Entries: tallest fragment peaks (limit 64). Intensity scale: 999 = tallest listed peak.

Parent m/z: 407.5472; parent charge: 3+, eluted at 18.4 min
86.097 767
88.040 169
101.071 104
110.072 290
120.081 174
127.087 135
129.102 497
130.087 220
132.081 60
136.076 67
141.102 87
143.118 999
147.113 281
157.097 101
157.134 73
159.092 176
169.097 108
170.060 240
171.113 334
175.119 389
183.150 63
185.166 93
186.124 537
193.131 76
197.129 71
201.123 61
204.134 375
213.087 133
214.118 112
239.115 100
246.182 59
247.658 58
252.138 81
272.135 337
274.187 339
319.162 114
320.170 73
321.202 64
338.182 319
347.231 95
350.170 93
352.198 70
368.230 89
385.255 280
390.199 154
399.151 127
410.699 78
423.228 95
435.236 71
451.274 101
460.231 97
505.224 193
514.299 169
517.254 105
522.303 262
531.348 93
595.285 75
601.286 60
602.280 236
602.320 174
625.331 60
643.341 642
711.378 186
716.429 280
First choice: VTHIAPPDADGK
P(correct): 99%
PTMs: none
Theoretical neutral mass: 1219.6197 Da
Precursor mass error: +0.1 ppm
Intensity explained: 40%
From protein: Peptidase M14 domain-containing protein (MXAN_5214, Q1D1V7)
Species: Myxococcus xanthus
Order not shown by the fragments: V1-T2, I4-A5
Assignments:
- 86.097: immonium L/I
- 88.040: immonium D
- 110.072: immonium H
- 129.102: y1-H2O
- 130.087: y1-NH3
- 147.113: y1
- 186.124: y2-H2O
- 201.123: b2
- 204.134: y2
- 319.162: y3
- 320.170: b3-H2O
- 338.182: b3
- 350.170: y7++
- 352.198: internal THI
- 390.199: y4
- 399.151: internal PDAD
- 505.224: y5
- 522.303: b5
- 602.280: y6

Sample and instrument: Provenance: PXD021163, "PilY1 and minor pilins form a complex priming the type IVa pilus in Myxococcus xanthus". Derived from Myxococcus xanthus DK 1622. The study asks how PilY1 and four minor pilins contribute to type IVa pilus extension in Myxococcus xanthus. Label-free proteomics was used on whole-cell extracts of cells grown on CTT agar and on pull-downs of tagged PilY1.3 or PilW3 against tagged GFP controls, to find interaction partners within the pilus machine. Sample details: strain: DK1622 derivative. Peptides were generated by digestion with trypsin. Spectrometer: Q Exactive.